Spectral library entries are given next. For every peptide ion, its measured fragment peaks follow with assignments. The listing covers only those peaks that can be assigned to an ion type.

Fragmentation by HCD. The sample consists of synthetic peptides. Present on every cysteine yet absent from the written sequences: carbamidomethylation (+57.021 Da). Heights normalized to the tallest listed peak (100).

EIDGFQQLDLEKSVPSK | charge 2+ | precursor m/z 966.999
120.081[49] [imm. F]
129.102[39] [y(1)-H2O]
130.086[11] [y(1)-NH3]
147.113[24] [y(1)]
157.097[10] [int(PS-CO)]
173.056[5] [int(DG)]
177.102[11] [int(GF-CO)]
185.092[12] [int(PS)]
197.128[40] [int(VP)]
201.124[6] [int(ID-CO)]
205.096[5] [int(GF)]
215.139[51] [a(2)]
216.134[14] [y(2)-H2O]
225.123[27] [b(2)-H2O]
229.118[11] [int(ID)]
234.145[48] [y(2)]
240.134[12] [int(EK-H2O)]
243.134[10] [b(2)]
257.124[11] [int(QQ)]
258.145[5] [int(EK)]
276.134[10] [int(FQ)]
286.140[5] [int(IDG)]
313.187[15] [y(3)-H2O]
320.124[14] [int(DGF)]
331.197[100] [y(3)]
333.157[6] [int(GFQ)]
340.150[26] [b(3)-H2O]
342.203[5] [int(LDL)]
357.176[9] [int(QLD)]
358.161[9] [b(3)]
397.171[26] [b(4)-H2O]
415.182[5] [b(4)]
430.265[10] [y(4)]
448.184[7] [int(DGFQ)]
458.259[9] [int(LEKS)]
485.234[5] [int(QQLD)]
544.236[9] [b(5)-H2O]
645.391[10] [y(6)]
Confidence: almost certain, 99%

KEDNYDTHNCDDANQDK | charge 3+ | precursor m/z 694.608
110.071[54] [imm. H]
129.102[100] [y(1)-H2O]
130.086[20] [y(1)-NH3]
136.076[9] [imm. Y]
147.113[31] [y(1)]
230.077[10] [int(DN)]
239.114[20] [int(TH)]
240.135[20] [b(2)-H2O]
258.144[9] [b(2)]
262.140[41] [y(2)]
355.161[7] [b(3)-H2O]
372.188[10] [y(3)-H2O]
373.172[40] [b(3)]
390.198[13] [y(3)]
470.190[13] [b(4)-NH3]
487.214[12] [b(4)]
502.210[10] [b(8) 2+]
504.243[16] [y(4)]
559.231[13] [b(9) 2+]
575.279[32] [y(5)]
600.227[6] [y(10)-NH3 2+]
608.737[23] [y(10) 2+]
633.249[9] [b(5)-NH3]
650.277[8] [b(5)]
650.750[9] [y(11)-NH3 2+]
659.259[32] [y(11) 2+]
688.247[6] [b(11)-NH3 2+]
688.933[28] [p-NH3 3+]
690.309[21] [y(6)]
696.761[10] [b(11) 2+]
716.776[8] [y(12) 2+]
745.271[7] [b(12)-H2O 2+]
745.761[13] [b(12)-NH3 2+]
748.280[12] [b(6)-NH3]
754.272[27] [b(12) 2+]
765.303[35] [b(6)]
789.789[11] [b(13) 2+]
798.302[8] [y(13) 2+]
805.332[19] [y(7)]
838.300[11] [b(14)-NH3 2+]
846.818[11] [b(14) 2+]
847.315[15] [b(14) 2+ iso1]
848.346[9] [b(7)-H2O]
855.326[10] [y(14) 2+]
855.823[11] [y(14) 2+ iso1]
866.354[15] [b(7)]
904.329[9] [y(15)-NH3 2+]
912.839[16] [y(15) 2+]
959.840[8] [b(16)-NH3 2+]
965.364[25] [y(8)]
968.359[11] [b(16) 2+]
977.360[17] [y(16) 2+]
1003.410[9] [b(8)]
1062.376[10] [y(9)-NH3]
1079.406[41] [y(9)]
1216.458[7] [y(10)]
Confidence: almost certain, 99%

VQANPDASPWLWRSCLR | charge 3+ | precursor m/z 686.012
112.087[3] [imm. R-NH3]
158.092[4] [y(1)-NH3]
159.092[7] [imm. W]
172.108[4] [int(QA-CO)]
175.119[31] [y(1)]
185.092[8] [int(SP)]
186.087[7] [int(AN)]
200.103[7] [int(QA)]
200.139[5] [a(2)]
211.108[27] [b(2)-NH3]
212.104[4] [int(NP)]
213.087[23] [int(PD)]
228.134[65] [b(2)]
288.203[4] [y(2)]
299.172[17] [b(3)]
314.145[4] [int(QAN)]
371.158[11] [int(PDAS)]
397.224[7] [int(PWL)]
448.233[3] [y(3)]
535.265[12] [y(4)]
628.822[11] [y(9)-NH3 2+]
637.335[30] [y(9) 2+]
674.339[9] [y(5)-NH3]
680.850[11] [y(10) 2+]
707.367[6] [y(11)-H2O 2+]
707.866[7] [y(11)-H2O 2+ iso1]
716.370[100] [y(11) 2+]
765.377[5] [y(12)-NH3 2+]
773.883[17] [y(12) 2+]
813.406[5] [y(13)-H2O 2+]
813.897[8] [y(13)-NH3 2+]
822.410[55] [y(13) 2+]
860.420[22] [y(6)-NH3]
870.917[5] [y(14)-NH3 2+]
879.431[13] [y(14) 2+]
884.917[3] [b(15) 2+]
914.951[27] [y(15) 2+]
973.503[15] [y(7)-NH3]
1159.587[8] [y(8)-NH3]
1256.636[20] [y(9)-NH3]
1343.674[5] [y(10)-NH3]
Confidence: almost certain, 99%

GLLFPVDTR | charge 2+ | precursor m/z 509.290
120.081[2] [imm. F]
143.118[7] [a(2)]
171.113[11] [b(2)]
233.165[7] [int(LF-CO)]
261.160[5] [int(LF)]
276.167[3] [y(2)]
284.197[47] [b(3)]
294.161[21] [y(5) 2+]
367.695[17] [y(6) 2+]
403.270[8] [a(4)]
424.238[1] [y(7) 2+]
431.265[6] [b(4)]
490.262[2] [y(4)]
500.286[3] [p-H2O 2+]
587.315[100] [y(5)]
734.383[32] [y(6)]
847.467[9] [y(7)]
Confidence: almost certain, 99%

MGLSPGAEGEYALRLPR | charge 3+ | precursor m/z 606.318
127.087[3] [int(PG-CO)]
136.076[10] [imm. Y]
143.118[7] [int(GL-CO)]
155.082[13] [int(PG)]
157.097[5] [int(SP-CO)]
161.075[4] [a(2)]
171.113[5] [int(GL)]
173.128[5] [int(LS-CO)]
175.119[16] [y(1)]
185.091[3] [int(SP)]
189.069[27] [b(2)]
201.123[8] [int(LS)]
226.119[11] [int(PGA)]
240.134[5] [int(GLS-H2O)]
242.113[4] [int(SPG)]
255.144[5] [y(2)-NH3]
258.144[12] [int(GLS)]
272.171[9] [y(2)]
302.153[12] [b(3)]
355.163[6] [int(PGAE)]
371.173[4] [b(4)-H2O]
385.257[6] [y(3)]
389.186[4] [b(4)]
444.773[13] [y(7) 2+]
524.332[4] [y(4)-NH3]
537.807[27] [y(9) 2+]
541.222[5] [int(PGAEGE)]
602.329[11] [y(10) 2+]
637.418[5] [y(5)-NH3]
637.846[16] [y(11) 2+]
666.357[60] [y(12) 2+]
705.880[5] [y(13)-H2O 2+]
706.371[12] [y(13)-NH3 2+]
708.455[8] [y(6)-NH3]
714.883[100] [y(13) 2+]
749.396[5] [y(14)-H2O 2+]
758.399[31] [y(14) 2+]
814.936[4] [y(15) 2+]
843.452[18] [y(16) 2+]
871.516[8] [y(7)-NH3]
1000.556[3] [y(8)-NH3]
1057.581[9] [y(9)-NH3]
1074.611[3] [y(9)]
1186.617[4] [y(10)-NH3]
1257.661[3] [y(11)-NH3]
1314.677[5] [y(12)-NH3]
Confidence: almost certain, 99%